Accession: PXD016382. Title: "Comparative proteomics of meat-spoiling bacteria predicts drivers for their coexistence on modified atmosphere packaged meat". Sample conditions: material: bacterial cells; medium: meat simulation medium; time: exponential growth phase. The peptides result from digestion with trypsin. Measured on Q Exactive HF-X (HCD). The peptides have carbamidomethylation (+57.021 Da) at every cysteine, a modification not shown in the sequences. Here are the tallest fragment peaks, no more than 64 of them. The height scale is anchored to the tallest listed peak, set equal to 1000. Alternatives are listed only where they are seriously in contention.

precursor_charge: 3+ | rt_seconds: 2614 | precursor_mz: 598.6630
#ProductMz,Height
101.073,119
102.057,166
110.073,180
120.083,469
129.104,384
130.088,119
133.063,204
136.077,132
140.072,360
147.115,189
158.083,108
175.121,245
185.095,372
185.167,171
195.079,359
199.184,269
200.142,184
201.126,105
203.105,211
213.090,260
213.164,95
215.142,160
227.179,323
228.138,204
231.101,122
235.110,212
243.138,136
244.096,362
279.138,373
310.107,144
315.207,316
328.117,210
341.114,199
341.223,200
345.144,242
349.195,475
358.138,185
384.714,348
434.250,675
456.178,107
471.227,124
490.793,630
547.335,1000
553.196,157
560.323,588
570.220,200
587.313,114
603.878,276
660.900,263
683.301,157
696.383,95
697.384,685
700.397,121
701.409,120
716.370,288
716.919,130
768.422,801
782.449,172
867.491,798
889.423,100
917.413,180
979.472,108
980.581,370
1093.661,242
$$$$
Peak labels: 175.121 [y1] | 560.323 [y5] | 697.384 [y6] | 349.195 [y6++] | 768.422 [y7] | 384.714 [y7++] | 867.491 [y8] | 434.250 [y8++] | 980.581 [y9] | 490.793 [y9++] | 1093.661 [y10] | 547.335 [y10++] | 603.878 [y11++] | 660.900 [y12++] | 782.449 [y14++] | 231.101 [b2] | 213.090 [b2-H2O] | 328.117 [b3-H2O] | 456.178 [b4-H2O] | 570.220 [b5-H2O] | 102.057 [a1] | 203.105 [a2] | 185.167 [internal-IV-CO] | 199.184 [internal-IL-CO] | 200.142 [internal-NI-CO] | 213.164 [internal-IV] | 215.142 [internal-TI] | 227.179 [internal-IL] | 228.138 [internal-NI] | 244.096 [internal-DQ] | 341.223 [internal-NIL] | 345.144 [internal-TDQ] | 358.138 [internal-DQN] | 471.227 [internal-DQNI] | 101.073 [Imm-Q] | 110.073 [Imm-H]
Best hit: ETDQNILIVAHGNTIR - 99%
Modifications: none; Theoretical neutral mass: 1792.9432 Da; Precursor error: +13.4 ppm; Backbone bonds with an ion: 10 of 15; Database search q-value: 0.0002; Source protein: Histidine phosphatase family protein (RAK27_00685, A0AAW9JUK8); Position in protein: 164-179; Stretches of unproven order: E1-T2, D3-Q4, G12-I15